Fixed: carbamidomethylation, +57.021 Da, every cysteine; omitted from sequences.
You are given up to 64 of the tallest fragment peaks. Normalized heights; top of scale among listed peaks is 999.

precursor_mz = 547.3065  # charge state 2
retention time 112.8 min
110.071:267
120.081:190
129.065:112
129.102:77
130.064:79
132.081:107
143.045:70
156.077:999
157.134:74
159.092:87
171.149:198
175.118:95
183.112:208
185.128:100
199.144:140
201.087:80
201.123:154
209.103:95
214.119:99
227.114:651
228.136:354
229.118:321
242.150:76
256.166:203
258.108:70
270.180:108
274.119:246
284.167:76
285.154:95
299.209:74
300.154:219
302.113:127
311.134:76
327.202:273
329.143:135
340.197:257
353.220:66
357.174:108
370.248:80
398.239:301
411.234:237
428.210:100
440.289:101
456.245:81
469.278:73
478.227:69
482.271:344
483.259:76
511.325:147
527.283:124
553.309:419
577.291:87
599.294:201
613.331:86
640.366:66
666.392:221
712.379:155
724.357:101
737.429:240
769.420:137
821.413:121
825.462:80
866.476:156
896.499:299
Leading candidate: GAVEALAAALAH
Certainty: high, 99%
Monoisotopic mass: 1092.5928 Da; Precursor error: +5.2 ppm; Share of listed intensity explained: 56%; Taxon: Mus musculus; Neutral mass: 1092.598 Da; Peptide ends: one end was not made by the enzyme; Order taken from the database: G1-A2
Peaks accounted for: y1+ 156.077, y2+ 227.114, y3+ 340.197, y4+ 411.234, y5+ 482.271, y6+ 553.309, y7+ 666.392, y8+ 737.429, y9+ 866.476, b2+ 129.065, b3+ 228.136, b4+ 357.174, b5+ 428.210, y2-H2O+ 209.103, internal AL-CO 157.134, internal AL 185.128, internal EA 201.087, internal VE-CO 201.123, internal AAA 214.119, internal VE 229.118, internal ALA 256.166, internal AVE 300.154, internal ALAA 327.202, immonium H 110.071

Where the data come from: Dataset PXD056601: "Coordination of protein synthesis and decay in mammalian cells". The sample analysed here came from Mus musculus. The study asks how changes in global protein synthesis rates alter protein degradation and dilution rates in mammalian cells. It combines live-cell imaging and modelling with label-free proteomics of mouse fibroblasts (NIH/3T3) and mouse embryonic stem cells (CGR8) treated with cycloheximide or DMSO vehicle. Digested with trypsin. Note that the data were acquired on Orbitrap Exploris 480 with HCD fragmentation.